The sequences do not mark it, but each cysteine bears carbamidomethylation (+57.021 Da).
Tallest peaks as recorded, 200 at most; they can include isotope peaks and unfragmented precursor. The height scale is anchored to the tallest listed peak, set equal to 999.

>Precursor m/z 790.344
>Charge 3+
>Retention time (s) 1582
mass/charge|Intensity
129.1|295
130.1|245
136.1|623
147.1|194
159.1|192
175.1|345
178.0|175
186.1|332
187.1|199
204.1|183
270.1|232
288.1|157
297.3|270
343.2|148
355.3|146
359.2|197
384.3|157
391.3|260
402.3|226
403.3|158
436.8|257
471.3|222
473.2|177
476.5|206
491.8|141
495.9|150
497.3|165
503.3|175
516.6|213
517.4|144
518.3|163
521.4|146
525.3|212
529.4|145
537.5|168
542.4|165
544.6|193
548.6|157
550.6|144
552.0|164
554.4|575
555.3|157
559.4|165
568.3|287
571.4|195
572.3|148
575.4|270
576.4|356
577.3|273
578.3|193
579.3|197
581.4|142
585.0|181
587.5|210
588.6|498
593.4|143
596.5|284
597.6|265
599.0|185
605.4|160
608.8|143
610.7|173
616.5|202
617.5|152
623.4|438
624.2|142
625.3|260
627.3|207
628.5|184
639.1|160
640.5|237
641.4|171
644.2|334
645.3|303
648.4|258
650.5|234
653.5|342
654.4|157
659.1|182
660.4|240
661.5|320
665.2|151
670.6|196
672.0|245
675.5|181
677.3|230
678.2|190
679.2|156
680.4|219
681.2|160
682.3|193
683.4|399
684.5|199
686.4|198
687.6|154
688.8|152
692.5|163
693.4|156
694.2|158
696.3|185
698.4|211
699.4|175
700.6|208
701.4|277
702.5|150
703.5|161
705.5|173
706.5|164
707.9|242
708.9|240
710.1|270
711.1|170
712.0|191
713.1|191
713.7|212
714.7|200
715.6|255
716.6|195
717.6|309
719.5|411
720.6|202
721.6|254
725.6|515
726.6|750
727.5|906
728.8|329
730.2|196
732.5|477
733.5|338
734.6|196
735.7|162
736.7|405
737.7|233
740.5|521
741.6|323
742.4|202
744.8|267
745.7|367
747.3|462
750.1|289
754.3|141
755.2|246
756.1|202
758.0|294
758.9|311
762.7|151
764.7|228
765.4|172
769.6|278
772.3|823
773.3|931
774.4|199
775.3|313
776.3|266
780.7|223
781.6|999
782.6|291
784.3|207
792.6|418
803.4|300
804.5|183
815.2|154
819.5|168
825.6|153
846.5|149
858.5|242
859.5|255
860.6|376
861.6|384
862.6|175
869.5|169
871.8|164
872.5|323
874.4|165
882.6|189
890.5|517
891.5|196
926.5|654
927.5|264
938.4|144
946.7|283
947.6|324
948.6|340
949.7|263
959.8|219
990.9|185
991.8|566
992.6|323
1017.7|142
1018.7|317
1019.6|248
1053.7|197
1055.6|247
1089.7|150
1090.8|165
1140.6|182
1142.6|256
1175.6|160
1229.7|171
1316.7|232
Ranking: {"RGGSTGTDASYSSSEGESVYTDR": 0.99}
Modifications: none | Intensity explained: 15% | Cleavages seen: 14 of 22 | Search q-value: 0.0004 | From protein: Uncharacterized protein (TGME49_209890, A0A125YZQ5) | Protein positions: 31-53 | Taxon: Toxoplasma gondii | Precursor neutral mass: 2368.010 Da
Labelled peaks:
- 136.1: imm(Y)
- 175.1: y1
- 391.3: y3
- 554.4: y4
- 555.3: y4 iso1
- 653.5: y5
- 654.4: y5 iso1
- 659.1: y12^2+
- 732.5: b8
- 740.5: y6
- 741.6: y6 iso1
- 803.4: b9
- 804.5: b9 iso1
- 819.5: y15^2+
- 869.5: y7
- 872.5: b10-H2O
- 890.5: b10
- 891.5: b10 iso1
- 926.5: y8
- 1053.7: b11
- 1055.6: y9
- 1140.6: b12
- 1142.6: y10
- 1229.7: y11
- 1316.7: y12

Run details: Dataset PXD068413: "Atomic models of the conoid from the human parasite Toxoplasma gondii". Sample origin: Toxoplasma gondii. Peptides were produced with trypsin as the protease. The spectra were recorded on Orbitrap Eclipse. Fragment tolerance: 0.5 m/z.